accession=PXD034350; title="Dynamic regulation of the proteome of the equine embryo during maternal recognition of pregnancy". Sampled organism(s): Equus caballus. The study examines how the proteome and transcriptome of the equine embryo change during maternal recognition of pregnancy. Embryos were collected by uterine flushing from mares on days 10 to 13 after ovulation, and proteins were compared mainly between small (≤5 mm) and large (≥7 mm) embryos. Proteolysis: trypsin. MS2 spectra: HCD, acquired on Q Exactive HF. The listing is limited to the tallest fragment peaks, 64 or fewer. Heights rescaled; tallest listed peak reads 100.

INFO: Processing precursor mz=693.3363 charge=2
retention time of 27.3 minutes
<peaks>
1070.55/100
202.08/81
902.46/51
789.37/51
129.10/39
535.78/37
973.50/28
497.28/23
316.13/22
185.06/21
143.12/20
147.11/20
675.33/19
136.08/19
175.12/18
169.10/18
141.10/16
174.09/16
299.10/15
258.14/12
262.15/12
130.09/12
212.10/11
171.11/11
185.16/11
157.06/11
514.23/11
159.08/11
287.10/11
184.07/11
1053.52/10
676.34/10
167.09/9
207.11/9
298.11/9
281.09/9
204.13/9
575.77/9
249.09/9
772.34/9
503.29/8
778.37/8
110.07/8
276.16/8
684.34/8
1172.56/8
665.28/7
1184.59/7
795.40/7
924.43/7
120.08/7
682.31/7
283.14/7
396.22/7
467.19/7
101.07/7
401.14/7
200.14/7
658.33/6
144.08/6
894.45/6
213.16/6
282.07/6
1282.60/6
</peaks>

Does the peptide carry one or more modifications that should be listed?
Yes, it has carbamidomethylation on D8.

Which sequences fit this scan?
NSNPALND(+57.02)NLEK [0.90]

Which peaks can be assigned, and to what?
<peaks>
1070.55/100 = y9
202.08/81 = b2
902.46/51 = y7
789.37/51 = y6
129.10/39 = y1-H2O
535.78/37 = y9++
973.50/28 = y8
497.28/23 = unassigned
316.13/22 = b3
185.06/21 = b2-NH3
143.12/20 = unassigned
147.11/20 = y1
675.33/19 = y5
136.08/19 = unassigned
175.12/18 = unassigned
169.10/18 = internal-PA
141.10/16 = internal-PA-CO
174.09/16 = a2
299.10/15 = b3-NH3
258.14/12 = y2-H2O
262.15/12 = unassigned
130.09/12 = y1-NH3
212.10/11 = internal-NP
171.11/11 = unassigned
185.16/11 = unassigned
157.06/11 = unassigned
514.23/11 = internal-LND(+57.02)N
159.08/11 = unassigned
287.10/11 = internal-ND(+57.02)
184.07/11 = b2-H2O
1053.52/10 = y9-NH3
676.34/10 = unassigned
167.09/9 = unassigned
207.11/9 = unassigned
298.11/9 = b3-H2O
281.09/9 = unassigned
204.13/9 = unassigned
575.77/9 = unassigned
249.09/9 = unassigned
772.34/9 = y6-NH3
503.29/8 = y4
778.37/8 = unassigned
110.07/8 = unassigned
276.16/8 = y2
684.34/8 = unassigned
1172.56/8 = unassigned
665.28/7 = unassigned
1184.59/7 = y10
795.40/7 = unassigned
924.43/7 = unassigned
120.08/7 = unassigned
682.31/7 = internal-PALND(+57.02)N
283.14/7 = internal-NPA
396.22/7 = internal-NPAL
467.19/7 = b5-NH3
101.07/7 = unassigned
401.14/7 = internal-ND(+57.02)N
200.14/7 = unassigned
658.33/6 = unassigned
144.08/6 = unassigned
894.45/6 = unassigned
213.16/6 = unassigned
282.07/6 = unassigned
1282.60/6 = unassigned
</peaks>